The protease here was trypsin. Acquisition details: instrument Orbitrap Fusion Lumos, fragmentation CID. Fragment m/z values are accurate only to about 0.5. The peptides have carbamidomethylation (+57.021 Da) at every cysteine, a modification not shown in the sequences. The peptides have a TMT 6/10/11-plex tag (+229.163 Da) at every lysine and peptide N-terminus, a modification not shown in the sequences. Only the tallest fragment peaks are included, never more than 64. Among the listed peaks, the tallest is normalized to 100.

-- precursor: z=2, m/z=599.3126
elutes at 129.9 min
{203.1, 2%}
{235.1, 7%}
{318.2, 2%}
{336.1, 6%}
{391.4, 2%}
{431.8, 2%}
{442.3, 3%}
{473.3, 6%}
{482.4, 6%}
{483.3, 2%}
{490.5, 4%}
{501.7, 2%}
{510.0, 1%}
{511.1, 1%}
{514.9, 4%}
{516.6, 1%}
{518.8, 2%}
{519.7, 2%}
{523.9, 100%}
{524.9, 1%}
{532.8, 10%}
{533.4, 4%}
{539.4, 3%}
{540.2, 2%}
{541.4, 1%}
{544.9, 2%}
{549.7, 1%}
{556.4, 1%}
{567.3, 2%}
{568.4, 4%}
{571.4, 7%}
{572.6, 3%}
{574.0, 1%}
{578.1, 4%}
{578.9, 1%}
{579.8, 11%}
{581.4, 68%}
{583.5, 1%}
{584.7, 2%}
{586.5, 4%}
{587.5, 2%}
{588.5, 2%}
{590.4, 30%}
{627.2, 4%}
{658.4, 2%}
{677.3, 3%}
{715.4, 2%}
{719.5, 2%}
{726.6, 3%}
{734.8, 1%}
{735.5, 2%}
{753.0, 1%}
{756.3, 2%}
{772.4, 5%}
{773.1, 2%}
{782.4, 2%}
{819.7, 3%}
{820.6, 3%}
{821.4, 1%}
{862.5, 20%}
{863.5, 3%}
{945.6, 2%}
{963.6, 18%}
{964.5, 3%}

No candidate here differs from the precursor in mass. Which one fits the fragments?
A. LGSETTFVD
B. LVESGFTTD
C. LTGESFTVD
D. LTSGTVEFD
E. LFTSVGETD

Answer: B
Number of matched b and y ions: 0 for A, 12 for B, 2 for C, 1 for D and 3 for E.

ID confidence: very high
Assigned peaks:
235.1	y2
336.1	y3
627.2	y6
442.3	b2
571.4	b3
862.5	b6
963.6	b7
318.2	y3-18
590.4	parent-18(2+)
572.6	b3 M+1
863.5	b6 M+1
964.5	b7 M+1